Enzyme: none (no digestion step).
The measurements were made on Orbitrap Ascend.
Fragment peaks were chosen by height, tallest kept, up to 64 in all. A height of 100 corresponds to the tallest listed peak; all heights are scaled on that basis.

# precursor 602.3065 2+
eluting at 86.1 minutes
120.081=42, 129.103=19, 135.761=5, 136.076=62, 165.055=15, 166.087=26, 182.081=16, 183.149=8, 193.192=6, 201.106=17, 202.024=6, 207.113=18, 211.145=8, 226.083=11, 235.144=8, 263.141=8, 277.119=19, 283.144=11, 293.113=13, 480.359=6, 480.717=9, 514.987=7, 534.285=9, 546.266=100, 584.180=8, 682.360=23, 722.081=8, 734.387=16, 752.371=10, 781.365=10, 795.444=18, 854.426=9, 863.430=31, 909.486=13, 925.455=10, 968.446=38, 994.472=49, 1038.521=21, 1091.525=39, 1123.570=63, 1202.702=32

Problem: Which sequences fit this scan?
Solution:
1. KYQYVLNEF: near certain

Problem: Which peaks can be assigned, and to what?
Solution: 120.081 imm(F), 136.076 imm(Y), 166.087 y1, 277.119 y2-H2O, 283.144 b4-H2O++, 682.360 b5, 795.444 b6, 909.486 b7, 1038.521 b8

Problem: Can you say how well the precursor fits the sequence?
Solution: The m/z should be 602.3059 in theory, so the error is +1.1 ppm.

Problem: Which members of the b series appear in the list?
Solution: b5, b6, b7 and b8.